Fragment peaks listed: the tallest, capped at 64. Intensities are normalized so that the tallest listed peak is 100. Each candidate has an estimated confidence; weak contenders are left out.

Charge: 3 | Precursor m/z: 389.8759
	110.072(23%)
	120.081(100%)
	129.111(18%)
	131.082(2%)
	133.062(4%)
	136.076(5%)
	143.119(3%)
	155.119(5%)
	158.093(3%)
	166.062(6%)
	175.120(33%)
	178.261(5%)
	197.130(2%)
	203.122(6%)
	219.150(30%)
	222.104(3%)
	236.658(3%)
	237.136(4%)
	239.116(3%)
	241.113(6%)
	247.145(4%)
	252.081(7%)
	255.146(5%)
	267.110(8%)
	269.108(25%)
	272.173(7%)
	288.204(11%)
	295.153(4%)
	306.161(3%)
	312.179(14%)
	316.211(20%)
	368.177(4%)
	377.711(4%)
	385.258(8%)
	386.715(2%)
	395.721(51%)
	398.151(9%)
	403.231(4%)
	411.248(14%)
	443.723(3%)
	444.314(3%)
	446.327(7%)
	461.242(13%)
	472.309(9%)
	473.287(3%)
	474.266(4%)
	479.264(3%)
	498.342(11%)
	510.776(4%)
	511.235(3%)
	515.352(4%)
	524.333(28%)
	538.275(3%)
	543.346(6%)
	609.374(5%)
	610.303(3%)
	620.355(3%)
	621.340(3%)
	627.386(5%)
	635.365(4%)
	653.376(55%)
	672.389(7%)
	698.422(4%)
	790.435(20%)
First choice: FVMHELVHR
How sure: 99%
Also possible: -
Theoretical neutral mass: 1166.6019 Da
Precursor error: +3.4 ppm
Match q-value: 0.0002
Measured neutral mass: 1166.606 Da
Identified fragments:
- immonium H, 110.07
- immonium F, 120.08
- y1-NH3, 158.09
- y1, 175.12
- a2, 219.15
- internal-VH, 237.14
- internal-HE-CO, 239.12
- internal-MH-CO, 241.11
- b2, 247.15
- internal-HE, 267.11
- internal-MH, 269.11
- y2-NH3, 295.15
- y2, 312.18
- internal-VMH, 368.18
- y6-H2O++, 386.72
- y6++, 395.72
- internal-MHE, 398.15
- y3, 411.25
- y7++, 461.24
- internal-HELV, 479.26
- y8++, 510.78
- internal-MHEL, 511.24
- y4, 524.33
- y5-H2O, 635.37
- y5, 653.38
- y6, 790.44

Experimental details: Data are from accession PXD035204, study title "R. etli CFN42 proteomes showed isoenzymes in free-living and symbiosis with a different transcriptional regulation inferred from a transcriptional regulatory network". Source species: Rhizobium etli CFN 42. Sample details: strain: CFN42; material: bacteroids from root nodules; setting: symbiosis with Phaseolus vulgaris; time: 18 days post-inoculation. The protease used was trypsin. The measurements used LTQ as the mass spectrometer and HCD for fragmentation.